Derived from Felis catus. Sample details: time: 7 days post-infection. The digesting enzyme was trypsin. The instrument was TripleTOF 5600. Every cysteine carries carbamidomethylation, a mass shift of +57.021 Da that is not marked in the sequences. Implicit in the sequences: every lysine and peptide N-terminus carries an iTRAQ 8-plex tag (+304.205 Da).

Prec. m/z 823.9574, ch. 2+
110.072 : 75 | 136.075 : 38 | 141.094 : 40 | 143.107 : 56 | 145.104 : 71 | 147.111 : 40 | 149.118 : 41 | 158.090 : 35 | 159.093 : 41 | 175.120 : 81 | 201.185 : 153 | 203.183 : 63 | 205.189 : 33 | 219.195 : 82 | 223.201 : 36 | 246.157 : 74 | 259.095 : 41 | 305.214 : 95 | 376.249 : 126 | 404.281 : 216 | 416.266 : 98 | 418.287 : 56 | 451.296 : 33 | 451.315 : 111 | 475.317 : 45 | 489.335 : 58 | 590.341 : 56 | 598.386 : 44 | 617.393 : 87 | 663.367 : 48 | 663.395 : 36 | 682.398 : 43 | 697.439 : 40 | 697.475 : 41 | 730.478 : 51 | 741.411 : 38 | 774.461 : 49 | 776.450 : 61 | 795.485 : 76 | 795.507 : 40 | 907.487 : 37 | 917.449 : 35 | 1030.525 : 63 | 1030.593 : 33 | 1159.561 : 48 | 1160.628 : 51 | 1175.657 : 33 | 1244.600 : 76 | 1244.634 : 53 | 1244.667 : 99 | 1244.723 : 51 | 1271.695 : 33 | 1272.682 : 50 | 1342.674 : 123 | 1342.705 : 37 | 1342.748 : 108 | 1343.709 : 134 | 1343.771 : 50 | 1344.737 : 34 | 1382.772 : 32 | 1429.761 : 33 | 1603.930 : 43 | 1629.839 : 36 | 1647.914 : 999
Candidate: ALQLWNEIEAR, probability 90%
Modifications: only the fixed ones | Calculated monoisotopic mass: 1645.9095 Da | Precursor mass error: -5.6 ppm | From protein: Molybdopterin synthase catalytic subunit (MOCS2, A0ABI7XUT1) | Residues: 34-44 | Measured neutral mass: 1645.900 Da | Order not fixed by the main ion series: W5-N6, E7-E9
Interpreted peaks: 158.090: y1-NH3; 159.093: W immonium; 175.120: y1; 246.157: y2; 305.214: intact tag; 376.249: b1; 489.335: b2; 617.393: b3; 730.478: b4; 917.449: y7; 1030.525: y8; 1030.593: b6; 1271.695: y10